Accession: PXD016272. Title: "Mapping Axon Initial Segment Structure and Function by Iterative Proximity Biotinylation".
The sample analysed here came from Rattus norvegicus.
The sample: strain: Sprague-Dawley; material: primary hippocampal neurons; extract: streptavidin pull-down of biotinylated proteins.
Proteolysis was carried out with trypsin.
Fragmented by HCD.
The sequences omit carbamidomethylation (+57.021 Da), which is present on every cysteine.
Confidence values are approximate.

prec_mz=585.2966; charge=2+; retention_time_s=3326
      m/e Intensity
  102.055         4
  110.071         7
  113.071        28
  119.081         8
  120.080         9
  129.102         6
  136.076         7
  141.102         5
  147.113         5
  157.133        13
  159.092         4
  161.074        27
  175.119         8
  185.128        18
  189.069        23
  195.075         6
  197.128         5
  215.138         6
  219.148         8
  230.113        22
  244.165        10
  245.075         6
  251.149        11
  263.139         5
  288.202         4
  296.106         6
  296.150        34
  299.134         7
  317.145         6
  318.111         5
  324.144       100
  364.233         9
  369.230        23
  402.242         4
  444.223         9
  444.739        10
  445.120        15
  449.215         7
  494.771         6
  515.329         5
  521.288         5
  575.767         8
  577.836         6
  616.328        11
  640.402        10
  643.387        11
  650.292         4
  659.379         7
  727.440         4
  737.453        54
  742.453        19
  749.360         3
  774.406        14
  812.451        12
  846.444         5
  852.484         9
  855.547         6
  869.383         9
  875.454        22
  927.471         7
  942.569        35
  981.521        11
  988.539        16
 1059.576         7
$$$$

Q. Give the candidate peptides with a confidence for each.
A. GMEDPPVSLPK (very strong)

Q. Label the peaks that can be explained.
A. 102.06: Imm-E; 129.10: y1-H2O; 147.11: y1; 161.07: a2; 189.07: b2; 244.17: y2; 318.11: b3; 369.23: y7 2+; 640.40: y6; 737.45: y7; 852.48: y8; 981.52: y9

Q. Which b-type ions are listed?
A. b2 and b3.

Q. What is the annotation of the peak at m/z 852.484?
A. m/z 852.484 is labelled y8, which refers to the last 8 residues (DPPVSLPK), charge 1+.

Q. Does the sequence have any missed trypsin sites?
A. Count: 0.